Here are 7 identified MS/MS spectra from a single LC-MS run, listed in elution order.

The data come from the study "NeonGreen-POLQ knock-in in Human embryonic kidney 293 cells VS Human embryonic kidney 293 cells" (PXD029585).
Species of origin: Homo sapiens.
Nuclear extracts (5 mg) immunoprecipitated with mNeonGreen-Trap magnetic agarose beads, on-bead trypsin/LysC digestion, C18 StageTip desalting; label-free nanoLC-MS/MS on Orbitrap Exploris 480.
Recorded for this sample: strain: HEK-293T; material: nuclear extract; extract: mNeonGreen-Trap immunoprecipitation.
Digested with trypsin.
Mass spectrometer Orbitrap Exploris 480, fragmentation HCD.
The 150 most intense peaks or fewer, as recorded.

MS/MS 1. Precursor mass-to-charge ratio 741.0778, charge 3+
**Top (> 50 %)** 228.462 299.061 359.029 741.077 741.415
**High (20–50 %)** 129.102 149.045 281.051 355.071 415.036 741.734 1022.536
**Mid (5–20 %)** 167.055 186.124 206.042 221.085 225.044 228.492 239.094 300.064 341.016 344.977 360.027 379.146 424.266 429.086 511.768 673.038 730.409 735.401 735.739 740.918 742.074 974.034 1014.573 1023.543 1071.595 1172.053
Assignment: RPAVVYIGSAGKPHERVEQK
Estimated probability: 90%
Modifications: none
Monoisotopic mass: 2220.2127 Da
Bonds covered: 5 of 19
Taxon: Homo sapiens
Observed mass: 2220.212 Da
Matched peaks:
- y8, 1022.54
- y8++, 511.77
- b4, 424.27
- b10, 1014.57
- b11, 1071.60
- b18++, 974.03
- y1-H2O, 129.10
- p-NH3+++, 735.40
- p+++, 741.08
- p-NH3+++ isotope, 735.74
- p+++ isotope, 741.42
- y8 isotope, 1023.54

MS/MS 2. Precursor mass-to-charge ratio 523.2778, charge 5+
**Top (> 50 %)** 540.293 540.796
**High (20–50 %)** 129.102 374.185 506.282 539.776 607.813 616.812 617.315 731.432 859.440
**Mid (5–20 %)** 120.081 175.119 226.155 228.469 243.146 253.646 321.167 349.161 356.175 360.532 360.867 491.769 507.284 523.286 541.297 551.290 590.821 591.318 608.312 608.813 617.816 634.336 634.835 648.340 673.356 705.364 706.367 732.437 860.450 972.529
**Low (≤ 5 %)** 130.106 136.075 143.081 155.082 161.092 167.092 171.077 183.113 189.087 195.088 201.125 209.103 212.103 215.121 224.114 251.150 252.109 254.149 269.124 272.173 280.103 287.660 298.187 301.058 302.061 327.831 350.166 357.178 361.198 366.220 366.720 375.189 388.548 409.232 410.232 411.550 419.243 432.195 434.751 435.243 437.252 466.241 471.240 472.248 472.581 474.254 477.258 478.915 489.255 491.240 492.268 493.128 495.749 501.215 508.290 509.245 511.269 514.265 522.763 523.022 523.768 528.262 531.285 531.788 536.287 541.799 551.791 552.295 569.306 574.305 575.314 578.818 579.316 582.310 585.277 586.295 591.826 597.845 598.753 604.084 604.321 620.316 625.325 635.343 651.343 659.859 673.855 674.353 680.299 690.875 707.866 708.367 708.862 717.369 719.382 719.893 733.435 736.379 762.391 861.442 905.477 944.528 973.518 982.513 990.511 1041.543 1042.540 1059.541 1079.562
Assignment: GGKMPGGPKPGGGPGLSTPGGHPKPPHR
Estimated probability: 99%
Modifications: none
Monoisotopic mass: 2611.3554 Da
Bonds covered: 19 of 27
Taxon: Homo sapiens
Observed mass: 2611.353 Da
Matched peaks:
- y1, 175.12
- y3, 409.23
- y4, 506.28
- y4++, 253.65
- y6, 731.43
- y6++, 366.22
- y7++, 434.75
- y9++, 491.77
- y10++, 540.29
- y10+++, 360.53
- y11++, 590.82
- y12++, 634.34
- y13++, 690.88
- y14++, 719.38
- y16+++, 531.29
- y18+++, 569.31
- b3, 243.15
- b4, 374.19
- b5, 471.24
- b6, 528.26
- b7, 585.28
- b12++, 511.27
- b13++, 539.78
- b15++, 616.81
- b15+++, 411.55
- b16++, 673.36
- y4-NH3, 489.26
- y10-NH3++, 531.79
- y11-NH3++, 582.31
- y12-H2O++, 625.33
- b4-H2O, 356.18
- b15-H2O++, 607.81
- b17-H2O++, 707.87
- int(PG), 155.08
- int(ST-CO), 161.09
- int(GH-CO), 167.09
- int(ST-H2O), 171.08
- int(LS-H2O), 183.11
- int(ST), 189.09
- int(GH), 195.09
- int(LS), 201.13
- int(PGG), 212.10
- int(PK), 226.16
- int(GGH), 252.11
- int(PGGG), 269.12
- int(PGGH), 349.16
- int(PGGPK), 437.25
- int(PGGHPK), 574.31
- y4++ isotope, 254.15
- int(PGGH) isotope, 350.17
- b4-H2O isotope, 357.18
- y10+++ isotope, 360.87
- y10+++ 2nd isotope, 361.20
- b4 isotope, 375.19
- y3 isotope, 410.23
- y9++ isotope, 492.27
- y4 isotope, 507.28
- y4 2nd isotope, 508.29
- y10++ isotope, 540.80
- y10++ 2nd isotope, 541.30
- y10++ 3rd isotope, 541.80
- y11++ isotope, 591.32
- b15-H2O++ isotope, 608.31
- b15-H2O++ 2nd isotope, 608.81
- b15++ isotope, 617.32
- b15++ 2nd isotope, 617.82
- y12++ isotope, 634.84
- b16++ isotope, 673.86
- b16++ 2nd isotope, 674.35
- b17-H2O++ isotope, 708.37
- y6 isotope, 732.44
- y6 2nd isotope, 733.44

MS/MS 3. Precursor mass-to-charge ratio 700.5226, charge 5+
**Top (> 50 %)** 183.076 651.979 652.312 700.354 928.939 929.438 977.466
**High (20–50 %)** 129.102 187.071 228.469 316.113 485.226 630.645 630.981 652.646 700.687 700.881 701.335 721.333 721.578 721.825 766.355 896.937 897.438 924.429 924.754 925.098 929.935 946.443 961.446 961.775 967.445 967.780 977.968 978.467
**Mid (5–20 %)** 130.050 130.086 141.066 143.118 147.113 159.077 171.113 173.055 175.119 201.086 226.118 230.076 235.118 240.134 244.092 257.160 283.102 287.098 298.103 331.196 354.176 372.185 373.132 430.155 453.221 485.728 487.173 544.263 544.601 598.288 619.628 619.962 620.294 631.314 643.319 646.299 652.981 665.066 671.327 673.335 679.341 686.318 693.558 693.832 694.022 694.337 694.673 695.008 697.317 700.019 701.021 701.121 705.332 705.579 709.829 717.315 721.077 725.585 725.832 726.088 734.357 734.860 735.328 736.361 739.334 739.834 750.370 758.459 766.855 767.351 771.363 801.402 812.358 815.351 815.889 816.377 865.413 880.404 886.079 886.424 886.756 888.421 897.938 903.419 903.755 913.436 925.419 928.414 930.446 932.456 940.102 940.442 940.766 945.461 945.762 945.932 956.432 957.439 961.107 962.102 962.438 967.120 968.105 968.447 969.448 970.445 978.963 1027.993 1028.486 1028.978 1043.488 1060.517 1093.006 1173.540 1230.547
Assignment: [+42.0106]-SADGGGIQDTQDKETPPEVPDRGHPHQEM[+15.9949]PSK
Estimated probability: 99%
Modifications: acetylation on the N-terminus and oxidation on M29
Monoisotopic mass: 3497.5754 Da
Bonds covered: 20 of 31
Taxon: Homo sapiens
Observed mass: 3497.577 Da
Matched peaks:
- y1, 147.11
- y3, 331.20
- y6, 735.33
- y8, 969.45
- y8++, 485.23
- y13++, 766.36
- y14++, 815.89
- y14+++, 544.26
- y15++, 880.40
- y16++, 928.94
- y16+++, 619.63
- y17++, 977.47
- y17+++, 651.98
- y18++, 1027.99
- y20+++, 771.36
- y23+++, 886.08
- y24+++, 924.43
- y25+++, 967.12
- b1, 130.05
- b2, 201.09
- b3, 316.11
- b4, 373.13
- b5, 430.16
- b6, 487.17
- y1-H2O, 129.10
- y1-NH3, 130.09
- y6-H2O, 717.32
- y13-CH4SO++, 734.36
- y16-CH4SO++, 896.94
- y17-CH4SO++, 945.46
- b2-H2O, 183.08
- b3-H2O, 298.10
- int(DGG), 230.08
- int(ADG), 244.09
- int(DGGG), 287.10
- int(QDK), 372.19
- y8++ isotope, 485.73
- y14+++ isotope, 544.60
- y16+++ isotope, 619.96
- y16+++ 2nd isotope, 620.29
- y17+++ isotope, 652.31
- y17+++ 2nd isotope, 652.65
- y17+++ 3rd isotope, 652.98
- y13-CH4SO++ isotope, 734.86
- y13++ isotope, 766.86
- y13++ 2nd isotope, 767.35
- y16-CH4SO++ isotope, 897.44
- y16-CH4SO++ 2nd isotope, 897.94
- y16++ isotope, 929.44
- y16++ 2nd isotope, 929.94
- y8 isotope, 970.45
- y17++ isotope, 977.97
- y17++ 2nd isotope, 978.47
- y17++ 3rd isotope, 978.96

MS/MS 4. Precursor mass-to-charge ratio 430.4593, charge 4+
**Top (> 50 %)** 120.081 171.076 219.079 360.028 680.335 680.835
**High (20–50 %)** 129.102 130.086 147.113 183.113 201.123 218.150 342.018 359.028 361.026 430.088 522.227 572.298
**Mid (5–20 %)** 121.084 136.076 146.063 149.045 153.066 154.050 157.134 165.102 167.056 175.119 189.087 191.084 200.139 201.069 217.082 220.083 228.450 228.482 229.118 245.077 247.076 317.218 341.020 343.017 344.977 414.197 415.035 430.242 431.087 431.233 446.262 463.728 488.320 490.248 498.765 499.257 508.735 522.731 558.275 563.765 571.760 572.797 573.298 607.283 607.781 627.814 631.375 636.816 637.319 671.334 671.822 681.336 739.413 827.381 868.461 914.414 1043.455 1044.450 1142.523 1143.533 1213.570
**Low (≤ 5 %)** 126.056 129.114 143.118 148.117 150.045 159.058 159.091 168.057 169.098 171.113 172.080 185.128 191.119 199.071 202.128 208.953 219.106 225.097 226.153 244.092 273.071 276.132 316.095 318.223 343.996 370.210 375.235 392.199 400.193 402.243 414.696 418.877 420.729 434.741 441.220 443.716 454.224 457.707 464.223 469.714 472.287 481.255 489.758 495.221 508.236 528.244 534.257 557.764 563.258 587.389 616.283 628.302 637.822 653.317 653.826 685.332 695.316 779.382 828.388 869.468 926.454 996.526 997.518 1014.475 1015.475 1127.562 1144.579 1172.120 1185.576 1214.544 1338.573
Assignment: LDMSEFQERHEVAK
Estimated probability: 99%
Modifications: none
Monoisotopic mass: 1717.8094 Da
Bonds covered: 11 of 13
Taxon: Homo sapiens
Observed mass: 1717.808 Da
Matched peaks:
- y1, 147.11
- y2, 218.15
- y3, 317.22
- y4, 446.26
- y6, 739.41
- y6++, 370.21
- y7, 868.46
- y8, 996.53
- y8++, 498.77
- y9++, 572.30
- y10++, 636.82
- y11++, 680.34
- b2, 229.12
- y1-H2O, 129.10
- y1-NH3, 130.09
- y2-H2O, 200.14
- y8-H2O++, 489.76
- y8-NH3++, 490.25
- y10-H2O++, 627.81
- y10-NH3++, 628.30
- y11-H2O++, 671.33
- y11-NH3++, 671.82
- a2, 201.12
- imm(F), 120.08
- imm(R), 129.11
- imm(F) isotope, 121.08
- y1 isotope, 148.12
- a2 isotope, 202.13
- y3 isotope, 318.22
- y9++ isotope, 572.80
- y9++ 2nd isotope, 573.30
- y10++ isotope, 637.32
- y10++ 2nd isotope, 637.82
- y11++ isotope, 680.84
- y11++ 2nd isotope, 681.34
- y7 isotope, 869.47

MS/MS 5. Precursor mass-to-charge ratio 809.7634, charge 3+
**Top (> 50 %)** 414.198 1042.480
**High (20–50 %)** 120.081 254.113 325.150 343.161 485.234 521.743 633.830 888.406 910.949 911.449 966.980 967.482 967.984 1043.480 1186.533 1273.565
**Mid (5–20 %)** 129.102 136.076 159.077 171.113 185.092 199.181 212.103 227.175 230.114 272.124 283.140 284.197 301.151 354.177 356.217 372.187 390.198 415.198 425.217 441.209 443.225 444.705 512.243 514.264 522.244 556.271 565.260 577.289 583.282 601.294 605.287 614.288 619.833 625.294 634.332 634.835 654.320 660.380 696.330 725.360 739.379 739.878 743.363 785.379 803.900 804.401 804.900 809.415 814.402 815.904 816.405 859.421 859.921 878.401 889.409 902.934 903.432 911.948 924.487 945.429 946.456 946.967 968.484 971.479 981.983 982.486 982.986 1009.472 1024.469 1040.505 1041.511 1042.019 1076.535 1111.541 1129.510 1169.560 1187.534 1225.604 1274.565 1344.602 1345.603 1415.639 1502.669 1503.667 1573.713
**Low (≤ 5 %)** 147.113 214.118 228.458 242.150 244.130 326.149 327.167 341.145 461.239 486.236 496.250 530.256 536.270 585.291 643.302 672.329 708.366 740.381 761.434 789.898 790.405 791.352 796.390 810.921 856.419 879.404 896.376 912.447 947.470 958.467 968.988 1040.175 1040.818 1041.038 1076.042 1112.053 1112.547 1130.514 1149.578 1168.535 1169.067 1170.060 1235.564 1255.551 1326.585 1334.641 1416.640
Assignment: ILEIQLSPAQNASSEEVDRISK
Estimated probability: 90%
Modifications: none
Monoisotopic mass: 2426.2653 Da
Bonds covered: 8 of 21
Taxon: Homo sapiens
Observed mass: 2426.268 Da
Matched peaks:
- y1, 147.11
- y10, 1149.58
- y12, 1334.64
- y15++, 815.90
- y16++, 859.42
- b2, 227.18
- b3, 356.22
- b19++, 1041.04
- y1-H2O, 129.10
- y18-NH3++, 971.48
- a2, 199.18
- y15++ isotope, 816.41
- y16++ isotope, 859.92

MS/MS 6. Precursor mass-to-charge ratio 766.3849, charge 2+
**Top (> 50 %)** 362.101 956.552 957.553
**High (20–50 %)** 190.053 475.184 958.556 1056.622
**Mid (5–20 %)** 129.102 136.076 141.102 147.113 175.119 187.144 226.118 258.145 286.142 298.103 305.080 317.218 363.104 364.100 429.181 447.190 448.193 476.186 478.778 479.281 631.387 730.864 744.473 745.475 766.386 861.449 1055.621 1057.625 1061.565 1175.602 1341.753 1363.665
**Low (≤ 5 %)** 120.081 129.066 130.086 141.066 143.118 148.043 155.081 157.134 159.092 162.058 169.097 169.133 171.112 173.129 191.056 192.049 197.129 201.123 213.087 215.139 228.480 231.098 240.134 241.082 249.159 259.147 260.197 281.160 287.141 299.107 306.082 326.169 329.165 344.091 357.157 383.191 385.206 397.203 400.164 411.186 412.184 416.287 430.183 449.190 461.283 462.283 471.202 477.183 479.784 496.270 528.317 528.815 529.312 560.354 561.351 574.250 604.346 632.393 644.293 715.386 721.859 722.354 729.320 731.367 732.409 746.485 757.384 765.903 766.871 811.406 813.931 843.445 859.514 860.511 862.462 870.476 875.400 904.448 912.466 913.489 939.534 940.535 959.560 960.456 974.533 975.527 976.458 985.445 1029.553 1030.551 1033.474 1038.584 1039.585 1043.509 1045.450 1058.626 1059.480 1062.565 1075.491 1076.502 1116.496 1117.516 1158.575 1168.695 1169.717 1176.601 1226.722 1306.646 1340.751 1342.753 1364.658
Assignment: APGMNSLEQGMVGLK
Estimated probability: 90%
Modifications: none
Monoisotopic mass: 1530.7534 Da
Bonds covered: 14 of 14
Taxon: Homo sapiens
Observed mass: 1530.755 Da
Matched peaks:
- y1, 147.11
- y2, 260.20
- y3, 317.22
- y4, 416.29
- y6, 604.35
- y7, 732.41
- y8, 861.45
- y9, 974.53
- y10, 1061.57
- y11, 1175.60
- y12, 1306.65
- y13, 1363.67
- y14++, 730.86
- b2, 169.10
- b3, 226.12
- b4, 357.16
- b5, 471.20
- b10, 985.45
- y1-H2O, 129.10
- y1-NH3, 130.09
- y7-NH3, 715.39
- y8-H2O, 843.45
- y11-NH3, 1158.58
- y14-H2O++, 721.86
- y14-NH3++, 722.35
- a2, 141.10
- a4, 329.17
- p-H2O++, 757.38
- p++, 766.39
- y14++ isotope, 731.37
- y10 isotope, 1062.57
- y11 isotope, 1176.60
- y13 isotope, 1364.66

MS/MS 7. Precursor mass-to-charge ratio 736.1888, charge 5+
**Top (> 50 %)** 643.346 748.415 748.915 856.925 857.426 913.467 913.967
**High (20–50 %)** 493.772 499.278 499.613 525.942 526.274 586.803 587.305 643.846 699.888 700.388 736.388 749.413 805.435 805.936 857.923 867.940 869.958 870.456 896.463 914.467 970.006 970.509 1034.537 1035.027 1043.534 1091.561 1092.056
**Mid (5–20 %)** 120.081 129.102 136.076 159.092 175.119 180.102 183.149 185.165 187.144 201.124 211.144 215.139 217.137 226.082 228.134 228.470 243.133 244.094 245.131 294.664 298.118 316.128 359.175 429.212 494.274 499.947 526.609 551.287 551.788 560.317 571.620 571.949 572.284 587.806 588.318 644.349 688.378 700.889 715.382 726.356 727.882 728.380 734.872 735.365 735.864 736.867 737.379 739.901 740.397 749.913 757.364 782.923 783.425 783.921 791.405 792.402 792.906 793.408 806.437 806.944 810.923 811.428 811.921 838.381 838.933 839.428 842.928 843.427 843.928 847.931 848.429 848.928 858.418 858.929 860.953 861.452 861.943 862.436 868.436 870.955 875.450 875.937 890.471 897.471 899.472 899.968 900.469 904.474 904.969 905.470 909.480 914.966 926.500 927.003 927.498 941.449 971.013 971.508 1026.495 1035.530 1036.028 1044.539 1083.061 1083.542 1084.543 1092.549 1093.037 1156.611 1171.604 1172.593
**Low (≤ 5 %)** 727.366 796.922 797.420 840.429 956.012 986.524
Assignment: MLNLKDYHRPSVEEILENPLIADLVADEQRR
Estimated probability: 99%
Modifications: none
Monoisotopic mass: 3675.9043 Da
Bonds covered: 18 of 30
Taxon: Homo sapiens
Observed mass: 3675.908 Da
Matched peaks:
- y1, 175.12
- y4, 588.32
- y4++, 294.66
- y8++, 493.77
- y9++, 551.29
- y10, 1172.59
- y10++, 586.80
- y11++, 643.35
- y12++, 699.89
- y13++, 748.42
- y13+++, 499.28
- y14++, 805.44
- y15++, 869.96
- y16++, 926.50
- b2, 245.13
- b3, 359.18
- b6, 715.38
- b9, 1171.60
- b12++, 727.88
- b13++, 792.40
- b14++, 856.93
- b14+++, 571.62
- b15++, 913.47
- b16++, 970.01
- b17++, 1034.54
- b18++, 1091.56
- y6-NH3, 757.36
- y13-NH3++, 739.90
- y14-NH3++, 796.92
- y15-H2O++, 860.95
- y15-NH3++, 861.45
- a2, 217.14
- int(PL-CO), 183.15
- int(PL), 211.14
- int(EI-CO), 215.14
- int(EN-H2O), 226.08
- int(LN), 228.13
- int(EI), 243.13
- int(EN), 244.09
- imm(Y), 136.08
- y8++ isotope, 494.27
- y13+++ isotope, 499.61
- y13+++ 2nd isotope, 499.95
- y9++ isotope, 551.79
- b14+++ isotope, 571.95
- b14+++ 2nd isotope, 572.28
- y10++ isotope, 587.31
- y10++ 2nd isotope, 587.81
- y11++ isotope, 643.85
- y11++ 2nd isotope, 644.35
- y12++ isotope, 700.39
- y12++ 2nd isotope, 700.89
- b12++ isotope, 728.38
- y13-NH3++ isotope, 740.40
- y13++ isotope, 748.92
- y13++ 2nd isotope, 749.41
- y13++ 3rd isotope, 749.91
- b13++ isotope, 792.91
- b13++ 2nd isotope, 793.41
- y14-NH3++ isotope, 797.42
- y14++ isotope, 805.94
- y14++ 2nd isotope, 806.44
- y14++ 3rd isotope, 806.94
- b14++ isotope, 857.43
- b14++ 2nd isotope, 857.92
- b14++ 3rd isotope, 858.42
- y15++ isotope, 870.46
- y15++ 2nd isotope, 870.96
- b15++ isotope, 913.97
- b15++ 2nd isotope, 914.47
- b15++ 3rd isotope, 914.97
- y16++ isotope, 927.00
- y16++ 2nd isotope, 927.50
- b16++ isotope, 970.51
- b16++ 2nd isotope, 971.01
- b16++ 3rd isotope, 971.51
- b18++ isotope, 1092.06
- b18++ 2nd isotope, 1092.55